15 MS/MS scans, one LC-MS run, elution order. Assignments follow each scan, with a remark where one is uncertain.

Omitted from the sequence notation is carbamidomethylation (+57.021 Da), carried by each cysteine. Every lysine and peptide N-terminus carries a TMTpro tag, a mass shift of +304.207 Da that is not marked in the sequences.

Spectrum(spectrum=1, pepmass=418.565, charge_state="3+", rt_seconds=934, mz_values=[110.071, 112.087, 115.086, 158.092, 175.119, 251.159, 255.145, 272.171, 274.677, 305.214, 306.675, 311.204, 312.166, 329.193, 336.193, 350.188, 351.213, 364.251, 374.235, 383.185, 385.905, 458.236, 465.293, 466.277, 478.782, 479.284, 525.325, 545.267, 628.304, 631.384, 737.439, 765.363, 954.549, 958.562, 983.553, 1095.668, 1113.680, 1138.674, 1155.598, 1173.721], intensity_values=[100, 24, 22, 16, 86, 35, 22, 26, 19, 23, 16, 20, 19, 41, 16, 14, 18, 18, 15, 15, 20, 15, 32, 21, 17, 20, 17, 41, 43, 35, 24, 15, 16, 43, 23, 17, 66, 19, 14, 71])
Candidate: SRT[Phospho]PPRR - moderate, 80%; else S[Phospho]RTPPRR - very low, 15%
Explained peaks (best match):
m/z 112.087: immonium R-NH3
m/z 158.092: y1-NH3
m/z 175.119: y1
m/z 274.677: b2++
m/z 305.214: whole tag
m/z 364.251: a1
m/z 385.905: precursor-H3PO4+++
m/z 525.325: y4
m/z 631.384: b3-H3PO4

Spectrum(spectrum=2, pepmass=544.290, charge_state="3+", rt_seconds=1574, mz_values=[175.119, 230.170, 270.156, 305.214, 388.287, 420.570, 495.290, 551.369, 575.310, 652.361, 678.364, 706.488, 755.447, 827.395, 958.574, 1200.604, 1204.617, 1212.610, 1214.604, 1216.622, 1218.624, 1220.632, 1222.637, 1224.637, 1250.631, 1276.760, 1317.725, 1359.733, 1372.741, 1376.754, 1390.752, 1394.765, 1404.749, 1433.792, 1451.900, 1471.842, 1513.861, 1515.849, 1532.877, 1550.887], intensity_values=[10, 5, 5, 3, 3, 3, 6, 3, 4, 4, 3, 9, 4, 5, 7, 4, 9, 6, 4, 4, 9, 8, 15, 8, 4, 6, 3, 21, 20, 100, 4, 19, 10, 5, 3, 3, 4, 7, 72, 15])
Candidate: S[Phospho]NSHDKVR - low, 55%; else SNS[Phospho]HDKVR - very low, 30%
Explained peaks (best match):
m/z 175.119: y1
m/z 305.214: whole tag
m/z 575.310: b3-H3PO4
m/z 706.488: y3
m/z 827.395: b5-H3PO4
m/z 958.574: y5

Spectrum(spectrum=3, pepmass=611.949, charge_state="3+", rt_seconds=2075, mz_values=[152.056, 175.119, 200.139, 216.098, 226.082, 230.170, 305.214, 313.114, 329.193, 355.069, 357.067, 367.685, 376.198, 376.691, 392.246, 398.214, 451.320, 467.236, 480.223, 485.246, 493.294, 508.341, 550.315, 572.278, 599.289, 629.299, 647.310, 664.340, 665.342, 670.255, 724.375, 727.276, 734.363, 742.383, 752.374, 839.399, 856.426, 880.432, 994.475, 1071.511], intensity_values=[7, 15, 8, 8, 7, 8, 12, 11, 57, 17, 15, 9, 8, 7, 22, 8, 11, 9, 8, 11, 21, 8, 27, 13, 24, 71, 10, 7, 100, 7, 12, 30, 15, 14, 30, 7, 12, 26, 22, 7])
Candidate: STGDSQNLGSSS[Phospho]PGR - very high, 98%
Molecular formula: C63[13C]7H118N21[15N]2O32P | Calculated monoisotopic mass: 1832.8226 Da | Intensity explained: 75% | Cleavages seen: 11 of 14
Explained peaks:
m/z 175.119: y1
m/z 216.098: internal SQ
m/z 305.214: whole tag
m/z 329.193: y3
m/z 392.246: b1
m/z 398.214: y4-H3PO4
m/z 485.246: y5-H3PO4
m/z 493.294: b2
m/z 550.315: b3
m/z 572.278: y6-H3PO4
m/z 629.299: y7-H3PO4
m/z 665.342: b4
m/z 670.255: y6
m/z 724.375: a5
m/z 727.276: y7
m/z 734.363: b5-H2O
m/z 742.383: y8-H3PO4
m/z 752.374: b5
m/z 856.426: y9-H3PO4
m/z 880.432: b6
m/z 994.475: b7
m/z 1071.511: y11-H3PO4

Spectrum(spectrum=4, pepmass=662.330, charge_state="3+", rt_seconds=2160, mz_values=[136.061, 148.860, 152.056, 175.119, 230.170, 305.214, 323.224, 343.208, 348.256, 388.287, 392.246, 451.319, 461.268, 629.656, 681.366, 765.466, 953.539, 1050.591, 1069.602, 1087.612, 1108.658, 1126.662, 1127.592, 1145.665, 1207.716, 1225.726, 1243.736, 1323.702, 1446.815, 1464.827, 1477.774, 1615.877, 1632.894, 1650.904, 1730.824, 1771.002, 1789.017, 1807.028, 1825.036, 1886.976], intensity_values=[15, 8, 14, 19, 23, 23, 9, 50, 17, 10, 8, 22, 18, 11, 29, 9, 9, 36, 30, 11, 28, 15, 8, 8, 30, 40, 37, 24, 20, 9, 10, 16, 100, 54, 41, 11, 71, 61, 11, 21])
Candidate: SQSKS[Phospho]PTGT[Phospho]PAR - low, 55%; else SQS[Phospho]KSPTGT[Phospho]PAR - very low, 15%; else SQSKS[Phospho]PT[Phospho]GTPAR - very low, 15%; else none of these - very low, 15%
Explained peaks (best match):
m/z 175.119: y1
m/z 305.214: whole tag
m/z 343.208: y3
m/z 392.246: b1
m/z 681.366: y7-H3PO4
m/z 1108.658: b5-H3PO4

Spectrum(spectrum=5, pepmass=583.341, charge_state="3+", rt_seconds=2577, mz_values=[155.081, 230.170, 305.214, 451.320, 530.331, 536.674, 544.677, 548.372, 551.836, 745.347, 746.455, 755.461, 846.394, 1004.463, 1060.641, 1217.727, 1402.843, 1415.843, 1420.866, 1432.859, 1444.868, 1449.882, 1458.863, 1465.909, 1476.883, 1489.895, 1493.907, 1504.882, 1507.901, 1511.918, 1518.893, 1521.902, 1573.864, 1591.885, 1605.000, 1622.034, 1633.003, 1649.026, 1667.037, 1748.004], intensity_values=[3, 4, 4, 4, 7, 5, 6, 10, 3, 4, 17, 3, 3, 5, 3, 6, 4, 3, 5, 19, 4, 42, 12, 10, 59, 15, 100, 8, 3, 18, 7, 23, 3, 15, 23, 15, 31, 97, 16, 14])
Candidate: RTS[Phospho]TLTRPK - low, 40%; else RT[Phospho]STLTRPK - very low, 25%; else RTST[Phospho]LTRPK - very low, 15%; else RTSTLT[Phospho]RPK - very low, 10%
Explained peaks (best match):
m/z 305.214: whole tag
m/z 451.320: y1
m/z 548.372: y2
m/z 551.836: b7-H3PO4++
m/z 1748.004: precursor

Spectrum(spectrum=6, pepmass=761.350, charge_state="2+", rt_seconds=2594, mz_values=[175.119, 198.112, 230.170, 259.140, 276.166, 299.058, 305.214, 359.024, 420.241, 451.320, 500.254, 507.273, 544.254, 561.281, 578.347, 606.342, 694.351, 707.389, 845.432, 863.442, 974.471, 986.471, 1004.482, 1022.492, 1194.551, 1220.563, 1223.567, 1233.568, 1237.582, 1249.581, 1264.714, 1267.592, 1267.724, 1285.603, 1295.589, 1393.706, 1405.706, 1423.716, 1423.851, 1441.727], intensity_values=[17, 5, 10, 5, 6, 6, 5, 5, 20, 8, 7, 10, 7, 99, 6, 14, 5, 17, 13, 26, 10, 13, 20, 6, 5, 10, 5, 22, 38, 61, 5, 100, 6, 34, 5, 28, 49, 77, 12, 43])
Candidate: DSVTSS[Phospho]PGMTR - moderate, 80%; else DSVTS[Phospho]SPGMTR - very low, 15%
Explained peaks (best match):
m/z 175.119: y1
m/z 259.140: y2-NH3
m/z 276.166: y2
m/z 305.214: whole tag
m/z 420.241: b1
m/z 507.273: b2
m/z 544.254: y5-NH3
m/z 561.281: y5
m/z 578.347: a3
m/z 606.342: b3
m/z 707.389: b4
m/z 863.442: b6-H3PO4
m/z 1004.482: y10-H3PO4

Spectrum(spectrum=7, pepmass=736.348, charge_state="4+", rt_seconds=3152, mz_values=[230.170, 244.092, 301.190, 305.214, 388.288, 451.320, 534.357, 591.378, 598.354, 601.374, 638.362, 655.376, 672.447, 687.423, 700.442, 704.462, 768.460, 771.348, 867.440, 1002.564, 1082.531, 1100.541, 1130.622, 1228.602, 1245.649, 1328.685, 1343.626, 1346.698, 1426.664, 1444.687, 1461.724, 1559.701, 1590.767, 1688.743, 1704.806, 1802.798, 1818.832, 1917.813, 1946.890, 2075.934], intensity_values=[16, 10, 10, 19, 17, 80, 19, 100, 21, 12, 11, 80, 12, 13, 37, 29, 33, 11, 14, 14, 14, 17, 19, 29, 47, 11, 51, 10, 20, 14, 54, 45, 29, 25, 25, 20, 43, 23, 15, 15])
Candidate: RAS[Phospho]VSTNQDTDENDQELGM[Oxidation]K - very high, 98%
Molecular formula: C103[13C]14H195N30[15N]4O49PS | Calculated monoisotopic mass: 2941.3622 Da | Intensity explained: 86% | Cleavages seen: 12 of 19
Explained peaks:
m/z 244.092: internal QD
m/z 301.190: b3-H3PO4++
m/z 305.214: whole tag
m/z 451.320: y1
m/z 534.357: y2-CH4SO
m/z 591.378: y3-CH4SO
m/z 598.354: y2
m/z 601.374: b3-H3PO4
m/z 655.376: y3
m/z 700.442: b4-H3PO4
m/z 704.462: y4-CH4SO
m/z 768.460: y4
m/z 771.348: b11-H2O++
m/z 867.440: b5-H2O
m/z 1002.564: b7-H3PO4
m/z 1082.531: b7-H2O
m/z 1100.541: b7
m/z 1130.622: b8-H3PO4
m/z 1228.602: b8
m/z 1245.649: b9-H3PO4
m/z 1343.626: b9
m/z 1346.698: b10-H3PO4
m/z 1426.664: b10-H2O
m/z 1444.687: b10
m/z 1461.724: b11-H3PO4
m/z 1559.701: b11
m/z 1590.767: b12-H3PO4
m/z 1688.743: b12
m/z 1704.806: b13-H3PO4
m/z 1802.798: b13
m/z 1917.813: b14

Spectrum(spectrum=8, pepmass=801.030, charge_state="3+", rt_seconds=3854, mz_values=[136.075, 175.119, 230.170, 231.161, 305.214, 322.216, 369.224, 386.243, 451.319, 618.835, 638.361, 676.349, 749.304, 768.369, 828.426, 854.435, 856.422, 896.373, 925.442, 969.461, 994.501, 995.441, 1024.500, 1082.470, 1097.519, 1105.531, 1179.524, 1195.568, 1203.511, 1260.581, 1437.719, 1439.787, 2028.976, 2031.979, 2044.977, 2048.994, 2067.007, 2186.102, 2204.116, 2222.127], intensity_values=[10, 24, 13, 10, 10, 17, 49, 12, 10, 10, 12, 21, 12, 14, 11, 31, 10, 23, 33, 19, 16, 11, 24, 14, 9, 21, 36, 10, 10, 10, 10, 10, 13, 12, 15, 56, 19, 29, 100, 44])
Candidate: RLS[Phospho]QSSYQDSESLS[Phospho]PPR - high, 85%; else RLS[Phospho]QSSYQDSES[Phospho]LSPPR - very low, 15%
Molecular formula: C88[13C]7H156N26[15N]2O40P2 | Calculated monoisotopic mass: 2400.0684 Da | Intensity explained: 31% | Cleavages seen: 3 of 16
Explained peaks (best match):
m/z 136.075: immonium Y
m/z 175.119: y1
m/z 231.161: b1++
m/z 305.214: whole tag
m/z 322.216: b3-H3PO4++
m/z 369.224: y3
m/z 386.243: b4-H3PO4++
m/z 618.835: b8-H3PO4++
m/z 638.361: y6-H3PO4
m/z 676.349: b9-H3PO4++
m/z 768.369: precursor-H3PO4+++
m/z 854.435: y8-H3PO4
m/z 969.461: y9-H3PO4
m/z 1097.519: y10-H3PO4
m/z 1260.581: y11-H3PO4

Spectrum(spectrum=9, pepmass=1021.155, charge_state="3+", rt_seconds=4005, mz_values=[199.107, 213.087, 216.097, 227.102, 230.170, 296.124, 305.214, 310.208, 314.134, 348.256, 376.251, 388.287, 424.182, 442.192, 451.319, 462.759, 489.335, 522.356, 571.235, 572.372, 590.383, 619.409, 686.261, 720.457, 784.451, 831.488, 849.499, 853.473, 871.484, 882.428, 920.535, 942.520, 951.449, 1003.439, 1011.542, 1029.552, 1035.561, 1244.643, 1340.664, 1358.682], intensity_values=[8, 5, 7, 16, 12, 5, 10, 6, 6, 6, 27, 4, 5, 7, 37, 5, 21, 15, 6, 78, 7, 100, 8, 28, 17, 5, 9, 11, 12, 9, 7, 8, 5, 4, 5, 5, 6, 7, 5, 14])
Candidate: ALT[Phospho]PDSASSGANPESQEDAETPAK - very high, 99%
Molecular formula: C112[13C]14H204N29[15N]4O52P | Calculated monoisotopic mass: 3060.4422 Da | Intensity explained: 90% | Cleavages seen: 10 of 23
Explained peaks:
m/z 199.107: internal TP
m/z 213.087: internal PD
m/z 216.097: internal SQ
m/z 227.102: internal PE
m/z 296.124: internal PES-H2O
m/z 305.214: whole tag
m/z 310.208: y3++
m/z 314.134: internal PES
m/z 348.256: a1
m/z 376.251: b1
m/z 442.192: internal PESQ
m/z 451.319: y1
m/z 489.335: b2
m/z 522.356: y2
m/z 571.235: internal PESQE
m/z 572.372: b3-H3PO4
m/z 619.409: y3
m/z 686.261: internal PESQED
m/z 720.457: y4
m/z 784.451: b5-H3PO4
m/z 831.488: y5-H2O
m/z 849.499: y5
m/z 871.484: b6-H3PO4
m/z 882.428: b5
m/z 920.535: y6
m/z 942.520: b7-H3PO4
m/z 951.449: b6-H2O
m/z 1029.552: b8-H3PO4
m/z 1035.561: y7
m/z 1244.643: b11-H3PO4
m/z 1358.682: b12-H3PO4

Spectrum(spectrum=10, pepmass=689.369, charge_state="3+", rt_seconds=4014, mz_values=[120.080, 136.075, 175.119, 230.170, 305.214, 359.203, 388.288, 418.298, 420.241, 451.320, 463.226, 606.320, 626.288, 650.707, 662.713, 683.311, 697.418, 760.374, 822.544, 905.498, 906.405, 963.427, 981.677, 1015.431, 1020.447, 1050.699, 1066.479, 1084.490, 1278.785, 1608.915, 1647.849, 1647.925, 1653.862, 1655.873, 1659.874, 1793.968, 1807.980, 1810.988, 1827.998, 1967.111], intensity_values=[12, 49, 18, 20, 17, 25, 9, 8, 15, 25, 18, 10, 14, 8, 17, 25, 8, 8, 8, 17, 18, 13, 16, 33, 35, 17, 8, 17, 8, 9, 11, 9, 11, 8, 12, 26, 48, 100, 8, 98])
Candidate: LKQTENAFS[Phospho]PSR - high, 90%
Molecular formula: C75[13C]14H147N20[15N]4O29P | Calculated monoisotopic mass: 2065.0855 Da | Intensity explained: 11% | Cleavages seen: 4 of 11
Explained peaks:
m/z 120.080: immonium F
m/z 175.119: y1
m/z 305.214: whole tag
m/z 359.203: y3
m/z 418.298: b1
m/z 697.418: b7++
m/z 760.374: y7-H3PO4

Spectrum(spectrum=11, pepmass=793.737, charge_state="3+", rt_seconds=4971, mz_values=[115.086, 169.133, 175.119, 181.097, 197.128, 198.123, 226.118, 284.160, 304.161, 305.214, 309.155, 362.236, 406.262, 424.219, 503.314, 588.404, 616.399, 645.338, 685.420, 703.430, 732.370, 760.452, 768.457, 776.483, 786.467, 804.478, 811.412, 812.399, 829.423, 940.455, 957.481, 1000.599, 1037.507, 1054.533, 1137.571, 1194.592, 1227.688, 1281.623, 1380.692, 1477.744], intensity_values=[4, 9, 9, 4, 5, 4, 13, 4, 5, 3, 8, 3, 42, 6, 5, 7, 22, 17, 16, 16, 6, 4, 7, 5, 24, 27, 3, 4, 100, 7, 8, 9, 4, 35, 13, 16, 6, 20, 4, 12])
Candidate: TPISTPVSGT[Phospho]PQPSPMIER - high, 95%
Molecular formula: C94[13C]7H169N24[15N]2O35PS | Calculated monoisotopic mass: 2378.1878 Da | Intensity explained: 93% | Cleavages seen: 13 of 18
Explained peaks:
m/z 169.133: internal PV-CO
m/z 175.119: y1
m/z 197.128: internal PV
m/z 198.123: internal PQ-CO
m/z 226.118: internal PQ
m/z 284.160: internal PVS
m/z 304.161: y2
m/z 305.214: whole tag
m/z 406.262: b1
m/z 503.314: b2
m/z 588.404: a3
m/z 616.399: b3
m/z 645.338: y5
m/z 685.420: b4-H2O
m/z 703.430: b4
m/z 732.370: y6
m/z 776.483: a5
m/z 786.467: b5-H2O
m/z 804.478: b5
m/z 811.412: y7-H2O
m/z 812.399: y7-NH3
m/z 829.423: y7
m/z 940.455: y8-NH3
m/z 957.481: y8
m/z 1000.599: b7
m/z 1037.507: y9-NH3
m/z 1054.533: y9
m/z 1137.571: y10-H3PO4
m/z 1194.592: y11-H3PO4
m/z 1227.688: b10-H3PO4
m/z 1281.623: y12-H3PO4
m/z 1380.692: y13-H3PO4
m/z 1477.744: y14-H3PO4

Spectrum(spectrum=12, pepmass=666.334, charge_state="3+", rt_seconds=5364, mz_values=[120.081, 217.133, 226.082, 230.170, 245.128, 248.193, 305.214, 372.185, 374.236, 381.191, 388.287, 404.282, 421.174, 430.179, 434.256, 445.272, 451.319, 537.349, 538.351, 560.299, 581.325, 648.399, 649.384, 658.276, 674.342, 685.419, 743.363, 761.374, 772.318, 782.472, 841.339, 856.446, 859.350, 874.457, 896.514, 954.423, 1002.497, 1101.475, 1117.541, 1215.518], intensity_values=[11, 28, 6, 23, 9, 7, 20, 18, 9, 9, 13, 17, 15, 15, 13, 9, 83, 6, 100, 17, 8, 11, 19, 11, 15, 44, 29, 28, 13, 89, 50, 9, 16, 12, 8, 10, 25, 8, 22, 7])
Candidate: S[Phospho]ADNSLENPFSK - very high, 99%
Molecular formula: C71[13C]14H136N17[15N]4O31P | Calculated monoisotopic mass: 1995.9800 Da | Intensity explained: 71% | Cleavages seen: 8 of 11
Explained peaks:
m/z 120.081: immonium F
m/z 217.133: internal PF-CO
m/z 245.128: internal PF
m/z 305.214: whole tag
m/z 445.272: b2-H3PO4
m/z 451.319: y1
m/z 538.351: y2
m/z 560.299: b3-H3PO4
m/z 658.276: b3
m/z 674.342: b4-H3PO4
m/z 685.419: y3
m/z 761.374: b5-H3PO4
m/z 772.318: b4
m/z 782.472: y4
m/z 841.339: b5-H2O
m/z 859.350: b5
m/z 874.457: b6-H3PO4
m/z 896.514: y5
m/z 954.423: b6-H2O
m/z 1101.475: b7
m/z 1117.541: b8-H3PO4
m/z 1215.518: b8

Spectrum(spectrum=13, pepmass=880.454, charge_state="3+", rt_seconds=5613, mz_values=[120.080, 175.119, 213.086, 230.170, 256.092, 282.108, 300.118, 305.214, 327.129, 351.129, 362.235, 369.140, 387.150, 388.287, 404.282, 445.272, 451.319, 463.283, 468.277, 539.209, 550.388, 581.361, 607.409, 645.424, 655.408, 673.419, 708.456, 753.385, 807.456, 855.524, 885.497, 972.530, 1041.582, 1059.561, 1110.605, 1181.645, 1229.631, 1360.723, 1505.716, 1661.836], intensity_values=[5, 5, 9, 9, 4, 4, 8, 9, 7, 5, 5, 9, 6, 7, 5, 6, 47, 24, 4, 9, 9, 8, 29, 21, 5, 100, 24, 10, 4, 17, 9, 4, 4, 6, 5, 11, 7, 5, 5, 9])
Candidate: GTPIPDSSSTLAS[Phospho]GEFTGVK - high, 95%
Molecular formula: C100[13C]14H186N23[15N]4O41P | Calculated monoisotopic mass: 2638.3388 Da | Intensity explained: 79% | Cleavages seen: 13 of 19
Explained peaks:
m/z 120.080: immonium F
m/z 213.086: internal PD
m/z 282.108: internal PDS-H2O
m/z 300.118: internal PDS
m/z 305.214: whole tag
m/z 362.235: b1
m/z 387.150: internal PDSS
m/z 445.272: b2-H2O
m/z 451.319: y1
m/z 463.283: b2
m/z 550.388: y2
m/z 607.409: y3
m/z 645.424: a4
m/z 655.408: b4-H2O
m/z 673.419: b4
m/z 708.456: y4
m/z 855.524: y5
m/z 885.497: b6
m/z 972.530: b7
m/z 1041.582: y7
m/z 1059.561: b8
m/z 1110.605: y8-H3PO4
m/z 1181.645: y9-H3PO4
m/z 1229.631: b10-H2O
m/z 1360.723: b11

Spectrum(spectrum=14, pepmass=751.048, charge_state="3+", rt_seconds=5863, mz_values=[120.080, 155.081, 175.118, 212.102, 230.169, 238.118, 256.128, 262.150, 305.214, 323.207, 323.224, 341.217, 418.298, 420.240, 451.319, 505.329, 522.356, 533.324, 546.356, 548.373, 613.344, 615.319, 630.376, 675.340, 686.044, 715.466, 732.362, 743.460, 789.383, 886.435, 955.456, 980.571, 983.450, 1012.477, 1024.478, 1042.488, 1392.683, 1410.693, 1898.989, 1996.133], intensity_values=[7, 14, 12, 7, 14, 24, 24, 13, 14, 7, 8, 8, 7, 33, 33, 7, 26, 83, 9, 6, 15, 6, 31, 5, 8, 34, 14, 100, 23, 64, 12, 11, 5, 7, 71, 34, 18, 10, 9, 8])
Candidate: DLPIPGTISS[Phospho]PGGGNLESR - high, 90%; else DLPIPGTIS[Phospho]SPGGGNLESR - very low, 5%
Molecular formula: C87[13C]7H157N24[15N]2O35P | Calculated monoisotopic mass: 2250.1218 Da | Intensity explained: 68% | Cleavages seen: 10 of 18
Explained peaks (best match):
m/z 155.081: internal PG
m/z 175.118: y1
m/z 212.102: internal PGG
m/z 238.118: internal PGT-H2O
m/z 256.128: internal PGT
m/z 262.150: y2
m/z 305.214: whole tag
m/z 420.240: b1
m/z 505.329: a2
m/z 533.324: b2
m/z 630.376: b3
m/z 675.340: y6
m/z 715.466: a4
m/z 732.362: y7
m/z 743.460: b4
m/z 789.383: y8
m/z 886.435: y9
m/z 955.456: y10-H3PO4
m/z 980.571: b7-H2O
m/z 1042.488: y11-H3PO4
m/z 1410.693: y15-H3PO4

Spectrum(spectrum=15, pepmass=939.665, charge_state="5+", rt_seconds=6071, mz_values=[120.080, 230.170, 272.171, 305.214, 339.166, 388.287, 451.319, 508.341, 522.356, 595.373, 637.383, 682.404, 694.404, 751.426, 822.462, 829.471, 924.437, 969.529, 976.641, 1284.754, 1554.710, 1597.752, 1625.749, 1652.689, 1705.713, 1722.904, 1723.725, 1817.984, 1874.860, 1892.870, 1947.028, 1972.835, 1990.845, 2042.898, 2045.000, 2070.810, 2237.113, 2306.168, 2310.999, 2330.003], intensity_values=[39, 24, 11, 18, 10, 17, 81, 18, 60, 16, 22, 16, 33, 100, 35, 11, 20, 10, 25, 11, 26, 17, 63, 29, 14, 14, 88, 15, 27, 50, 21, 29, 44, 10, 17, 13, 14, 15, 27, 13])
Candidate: VKAS[Phospho]PITNDGEDEFVPS[Phospho]DGLDKDEYAFSSGK - moderate, 70%; else VKAS[Phospho]PITNDGEDEFVPSDGLDKDEY[Phospho]AFSSGK - very low, 20%
Explained peaks (best match):
m/z 120.080: immonium F
m/z 305.214: whole tag
m/z 451.319: y1
m/z 508.341: y2
m/z 595.373: y3
m/z 682.404: y4
m/z 829.471: y5
m/z 976.641: b4-H3PO4
m/z 1284.754: b6
m/z 1722.904: y10-NH3
m/z 1817.984: b12-H3PO4
m/z 1947.028: b13-H3PO4
m/z 2045.000: b13
m/z 2306.168: y16-H3PO4

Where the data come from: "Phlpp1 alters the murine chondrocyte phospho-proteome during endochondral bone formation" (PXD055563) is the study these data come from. The origin of the sample is Mus musculus. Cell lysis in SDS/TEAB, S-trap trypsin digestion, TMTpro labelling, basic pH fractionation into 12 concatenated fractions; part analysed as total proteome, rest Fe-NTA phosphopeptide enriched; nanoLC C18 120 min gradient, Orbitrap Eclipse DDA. Sample details: material: chondrocytes; extract: phosphopeptide enriched (Fe-NTA); fraction: 08. Digestion: trypsin.